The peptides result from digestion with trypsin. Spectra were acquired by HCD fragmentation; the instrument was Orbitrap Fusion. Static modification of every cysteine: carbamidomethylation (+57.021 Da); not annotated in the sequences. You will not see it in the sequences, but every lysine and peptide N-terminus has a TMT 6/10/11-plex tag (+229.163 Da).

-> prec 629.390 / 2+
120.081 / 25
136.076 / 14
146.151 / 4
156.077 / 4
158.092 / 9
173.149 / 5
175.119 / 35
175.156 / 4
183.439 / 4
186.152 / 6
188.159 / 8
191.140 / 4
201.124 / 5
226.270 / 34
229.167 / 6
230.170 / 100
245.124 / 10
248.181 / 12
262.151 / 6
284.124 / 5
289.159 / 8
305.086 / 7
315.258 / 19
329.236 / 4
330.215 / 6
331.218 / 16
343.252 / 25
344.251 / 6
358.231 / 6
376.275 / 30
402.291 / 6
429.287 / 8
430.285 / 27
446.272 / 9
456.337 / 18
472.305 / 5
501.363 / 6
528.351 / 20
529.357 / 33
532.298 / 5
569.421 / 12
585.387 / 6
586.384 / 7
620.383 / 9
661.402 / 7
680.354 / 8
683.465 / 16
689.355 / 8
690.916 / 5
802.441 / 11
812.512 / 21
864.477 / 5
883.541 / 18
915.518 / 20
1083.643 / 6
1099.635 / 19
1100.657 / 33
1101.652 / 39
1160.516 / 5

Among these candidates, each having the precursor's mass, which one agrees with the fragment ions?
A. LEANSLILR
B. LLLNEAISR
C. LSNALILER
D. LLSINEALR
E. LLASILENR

Option B.

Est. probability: 0.99
Identified fragments: tag ion 230.170, y1 175.119, b1 343.252, b5 812.512, y8 915.518, a1 315.258, b2 456.337, b6 883.541, b4 683.465, b3 569.421, y7 802.441, y2-NH3 245.124, y4 446.272, y1-NH3 158.092, prec-H2O++ 620.383, y6 689.355, y2 262.151